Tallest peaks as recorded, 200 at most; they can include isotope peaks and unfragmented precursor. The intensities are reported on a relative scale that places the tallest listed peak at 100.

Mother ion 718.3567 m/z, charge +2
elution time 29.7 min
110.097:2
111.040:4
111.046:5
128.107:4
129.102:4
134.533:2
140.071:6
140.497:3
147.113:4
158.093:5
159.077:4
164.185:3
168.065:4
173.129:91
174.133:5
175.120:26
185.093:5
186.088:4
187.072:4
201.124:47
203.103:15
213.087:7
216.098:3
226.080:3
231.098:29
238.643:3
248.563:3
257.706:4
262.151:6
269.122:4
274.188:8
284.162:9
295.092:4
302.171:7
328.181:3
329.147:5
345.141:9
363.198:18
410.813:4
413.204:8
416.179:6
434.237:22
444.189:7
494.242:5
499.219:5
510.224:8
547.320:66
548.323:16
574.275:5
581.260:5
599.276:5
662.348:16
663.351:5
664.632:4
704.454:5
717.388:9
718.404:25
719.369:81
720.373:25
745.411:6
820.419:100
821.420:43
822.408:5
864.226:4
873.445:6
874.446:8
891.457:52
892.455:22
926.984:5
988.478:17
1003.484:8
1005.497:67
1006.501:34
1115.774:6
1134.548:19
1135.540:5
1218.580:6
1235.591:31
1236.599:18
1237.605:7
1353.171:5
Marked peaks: 158.093 y1-NH3, 159.077 int TG, 173.129 a2, 174.133 a2 M+1, 175.120 y1, 186.088 int NA, 201.124 b2, 203.103 int TE-CO, 213.087 int TE-H2O, 231.098 int TE, 262.151 y2, 284.162 b3-H2O, 302.171 b3, 345.141 int TEN, 363.198 y3, 413.204 b4-H2O, 416.179 int TENA, 434.237 y4, 494.242 y10-H2O²⁺, 547.320 y5, 548.323 y5 M+1, 662.348 y6, 663.351 y6 M+1, 820.419 y8, 821.420 y8 M+1, 873.445 y9-H2O, 891.457 y9, 892.455 y9 M+1, 988.478 y10-NH3, 1005.497 y10, 1006.501 y10 M+1, 1134.548 y11, 1235.591 y12, 1236.599 y12 M+1, 1237.605 y12 M+2
Peptide call: TVTENATGDLATSR (prob. 99%)
Mods: none; Theoretical neutral mass: 1434.6951 Da; Mass error: +2.6 ppm; Explained intensity: 72%; Backbone bonds with an ion: 11 of 13; Source protein: Kunitz-type protease inhibitor 2 (SPINT2, O43291); Residues: 90-103; Neutral mass: 1434.699 Da

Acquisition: Sample species: Homo sapiens. These are HCD spectra.